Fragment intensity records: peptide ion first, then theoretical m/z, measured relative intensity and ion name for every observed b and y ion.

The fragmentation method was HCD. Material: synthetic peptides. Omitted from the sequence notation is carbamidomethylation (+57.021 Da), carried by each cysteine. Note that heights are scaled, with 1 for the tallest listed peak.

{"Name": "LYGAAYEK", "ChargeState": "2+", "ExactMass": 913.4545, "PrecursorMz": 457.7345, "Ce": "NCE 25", "mzs": [147.113,276.155,277.155,334.176,401.193,439.219,510.256,581.293,638.314,639.314,801.378], "intensities": [0.01,0.03,0.13,0.02,0.03,0.04,0.04,0.03,1.00,0.25,0.36], "assignment": ["y1","y2","b2","b3","y7++","y3","y4","y5","y6","b6","y7"]}

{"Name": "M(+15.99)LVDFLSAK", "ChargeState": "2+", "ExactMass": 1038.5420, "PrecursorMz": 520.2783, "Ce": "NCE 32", "mzs": [147.113,218.150,261.127,305.182,360.195,390.219,418.266,565.334,680.361,779.430,892.514], "intensities": [0.39,0.14,0.33,0.33,0.25,0.05,0.15,0.28,0.67,1.00,0.14], "assignment": ["y1","y2","b2","y3","b3","y7++","y4","y5","y6","y7","y8"]}

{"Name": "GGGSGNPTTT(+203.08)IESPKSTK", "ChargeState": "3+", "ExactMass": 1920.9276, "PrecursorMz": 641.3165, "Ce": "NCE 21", "mzs": [172.072,259.104,316.125,430.168,597.317,698.364,746.891,803.912,832.423,875.939,904.450], "intensities": [0.02,0.09,0.06,0.11,0.04,0.03,1.00,0.17,0.27,0.06,0.03], "assignment": ["b3","b4","b5","b6","y9++","y11++","y12++","y13++","y14++","y15++","y16++"]}

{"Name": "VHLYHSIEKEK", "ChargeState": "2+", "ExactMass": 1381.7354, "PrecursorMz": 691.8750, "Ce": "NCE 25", "mzs": [147.113,237.135,276.155,350.219,533.293,573.811,618.822,642.341,733.409,870.468,979.500,1033.531,1107.595,1146.615], "intensities": [0.22,1.00,0.24,0.84,0.17,0.19,0.46,0.49,0.25,0.43,0.15,0.64,0.15,1.00], "assignment": ["y1","b2","y2","b3","y4","y9++","b10++","y10++","y6","y7","b8","y8","b9","y9"]}

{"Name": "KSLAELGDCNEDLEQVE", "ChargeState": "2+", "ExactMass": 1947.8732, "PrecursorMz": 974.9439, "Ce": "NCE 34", "mzs": [148.060,216.134,247.129,329.218,375.187,400.255,504.230,529.298,544.756,609.277,642.382,666.790,699.404,723.332,787.854,814.430,974.461,1088.504,1217.547,1332.574,1445.658,1574.700], "intensities": [1.00,0.11,0.85,0.22,0.24,0.50,0.05,0.86,0.08,0.24,0.99,0.51,0.19,0.08,0.07,0.47,0.21,0.15,0.18,0.51,0.11,0.09], "assignment": ["y1","b2","y2","b3","y3","b4","y4","b5","b10++","b11++","b6","b12++","b7","b13++","b14++","b8","b9","b10","b11","b12","b13","b14"]}

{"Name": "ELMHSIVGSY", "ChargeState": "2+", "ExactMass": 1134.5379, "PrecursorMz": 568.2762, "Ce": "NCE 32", "mzs": [182.081,243.134,269.113,326.135,425.203,511.233,598.265,625.319,711.349,810.418,867.439,893.419,954.471], "intensities": [1.00,0.03,0.38,0.08,0.03,0.13,0.36,0.01,0.22,0.20,0.13,0.01,0.07], "assignment": ["y1","b2","y2","y3","y4","b4","b5","y6","b6","b7","b8","y8","b9"]}

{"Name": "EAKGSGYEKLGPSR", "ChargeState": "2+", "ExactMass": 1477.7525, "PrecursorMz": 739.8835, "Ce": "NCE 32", "mzs": [175.119,201.087,329.182,359.204,386.203,416.225,473.235,529.309,575.796,639.844,657.404,675.362,786.447,949.510,1006.532,1063.542,1093.564,1120.563,1150.585,1278.680,1304.648], "intensities": [0.11,0.07,0.04,0.14,0.12,0.49,0.06,0.26,0.23,0.84,0.26,0.30,0.26,0.16,0.35,0.05,0.36,0.04,1.00,0.06,0.03], "assignment": ["y1","b2","b3","y3","b4","y4","b5","y5","y11++","y12++","y6","y13++","y7","y8","y9","b10","y10","b11","y11","y12","b13"]}

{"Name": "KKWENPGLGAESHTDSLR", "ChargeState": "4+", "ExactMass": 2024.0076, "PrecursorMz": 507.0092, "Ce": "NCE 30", "mzs": [129.102,175.119,257.197,288.203,343.685,364.688,375.235,392.211,395.867,408.204,420.722,443.277,447.225,472.725,477.264,490.262,508.244,528.253,536.755,572.319,591.310,593.297,621.807,649.330,670.334,686.362,728.369,815.401,840.436,944.443,1015.480], "intensities": [0.19,0.17,0.02,0.03,0.06,0.20,0.25,0.03,0.01,0.24,0.04,0.02,0.24,0.13,0.02,0.17,0.16,0.14,1.00,0.02,0.45,0.27,0.39,0.01,0.29,0.27,0.21,0.29,0.15,0.14,0.05], "assignment": ["b2++","y1","b2","y2","b5++","y6++","y3","b6++","y11+++","y7++","b7++","b3","y13+++","y8++","b8++","y4","y9++","y15+++","y10++","b4","y5","y11++","y12++","b12++","y13++","b5","y6","y7","b7","y8","y9"]}